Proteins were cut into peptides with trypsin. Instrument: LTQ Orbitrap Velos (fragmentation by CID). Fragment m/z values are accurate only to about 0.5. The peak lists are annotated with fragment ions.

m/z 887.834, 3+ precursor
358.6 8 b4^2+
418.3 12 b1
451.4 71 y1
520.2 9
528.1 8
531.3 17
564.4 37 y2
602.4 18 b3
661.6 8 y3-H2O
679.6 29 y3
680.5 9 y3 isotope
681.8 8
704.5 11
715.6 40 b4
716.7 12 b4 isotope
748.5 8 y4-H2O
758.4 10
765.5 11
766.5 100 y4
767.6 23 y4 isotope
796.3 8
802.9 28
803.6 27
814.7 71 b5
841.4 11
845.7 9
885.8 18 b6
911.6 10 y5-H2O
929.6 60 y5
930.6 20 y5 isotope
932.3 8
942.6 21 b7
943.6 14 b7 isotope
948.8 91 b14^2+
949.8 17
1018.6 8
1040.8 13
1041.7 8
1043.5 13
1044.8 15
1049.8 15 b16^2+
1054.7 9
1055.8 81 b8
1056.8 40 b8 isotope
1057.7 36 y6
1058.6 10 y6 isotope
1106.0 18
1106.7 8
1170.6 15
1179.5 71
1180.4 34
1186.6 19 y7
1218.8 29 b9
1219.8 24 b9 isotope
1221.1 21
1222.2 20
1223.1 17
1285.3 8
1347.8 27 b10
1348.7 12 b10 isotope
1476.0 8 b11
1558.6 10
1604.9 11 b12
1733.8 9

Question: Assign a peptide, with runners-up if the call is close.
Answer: [iTRAQ8plex]-LLAIVAGLYEQEQYSDLK[iTRAQ8plex] - 99%

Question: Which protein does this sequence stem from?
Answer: Ankyrin repeat and FYVE domain containing 1 (Ankfy1, A0A8I5Y6Q8, Rattus norvegicus), residues 64 to 81.